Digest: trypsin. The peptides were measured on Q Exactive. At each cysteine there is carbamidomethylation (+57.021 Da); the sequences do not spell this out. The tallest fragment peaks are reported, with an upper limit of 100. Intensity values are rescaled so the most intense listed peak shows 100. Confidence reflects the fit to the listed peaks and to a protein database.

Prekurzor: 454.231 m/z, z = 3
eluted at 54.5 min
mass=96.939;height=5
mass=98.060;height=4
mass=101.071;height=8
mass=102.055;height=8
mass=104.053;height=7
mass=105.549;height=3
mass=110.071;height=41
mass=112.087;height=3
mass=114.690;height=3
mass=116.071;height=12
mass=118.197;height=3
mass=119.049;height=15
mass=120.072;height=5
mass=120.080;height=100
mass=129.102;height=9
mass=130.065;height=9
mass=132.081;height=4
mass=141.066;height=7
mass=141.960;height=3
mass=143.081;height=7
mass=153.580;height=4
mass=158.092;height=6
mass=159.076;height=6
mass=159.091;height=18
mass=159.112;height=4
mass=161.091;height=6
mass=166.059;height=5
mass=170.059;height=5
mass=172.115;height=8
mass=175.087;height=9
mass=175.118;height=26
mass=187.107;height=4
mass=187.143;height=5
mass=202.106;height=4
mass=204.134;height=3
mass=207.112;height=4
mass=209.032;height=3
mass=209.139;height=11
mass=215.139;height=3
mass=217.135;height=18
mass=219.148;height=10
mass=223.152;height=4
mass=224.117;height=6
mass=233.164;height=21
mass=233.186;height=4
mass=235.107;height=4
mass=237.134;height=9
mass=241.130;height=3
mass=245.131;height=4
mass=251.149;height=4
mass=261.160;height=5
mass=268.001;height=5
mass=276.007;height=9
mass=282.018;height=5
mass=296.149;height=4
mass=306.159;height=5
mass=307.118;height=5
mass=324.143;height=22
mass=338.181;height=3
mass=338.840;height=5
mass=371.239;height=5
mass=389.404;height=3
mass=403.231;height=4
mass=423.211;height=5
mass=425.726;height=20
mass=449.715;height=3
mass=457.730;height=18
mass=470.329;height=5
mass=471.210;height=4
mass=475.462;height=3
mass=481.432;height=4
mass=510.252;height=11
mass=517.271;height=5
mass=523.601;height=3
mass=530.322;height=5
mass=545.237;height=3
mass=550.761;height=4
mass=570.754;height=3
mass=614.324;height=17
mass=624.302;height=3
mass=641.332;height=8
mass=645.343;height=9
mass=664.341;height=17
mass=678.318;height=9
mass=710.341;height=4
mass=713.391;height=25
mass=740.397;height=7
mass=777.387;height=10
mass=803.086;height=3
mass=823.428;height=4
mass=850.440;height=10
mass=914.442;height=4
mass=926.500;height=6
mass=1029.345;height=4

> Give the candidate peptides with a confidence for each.
LFWHVNEIM[+15.9949]R
Estimated probability: 99%
Other contenders: n/a

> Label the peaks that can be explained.
y1 = 175.118, y5 = 678.318, y6 = 777.387, y7 = 914.442, y7²⁺ = 457.730, y8²⁺ = 550.761, y9²⁺ = 624.302, b2 = 261.160, y1-NH3 = 158.092, y3-CH4SO = 371.239, y5-CH4SO = 614.324, y6-CH4SO = 713.391, y7-CH4SO²⁺ = 425.726, a2 = 233.164, internal WHV = 423.211, internal FWH = 471.210, E immonium = 102.055, M immonium = 104.053, H immonium = 110.071, R-NH3 immonium = 112.087, F immonium = 120.080, W immonium = 159.091

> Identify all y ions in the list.
y1, y5, y6, y7, y8 and y9.

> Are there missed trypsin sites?
It has none.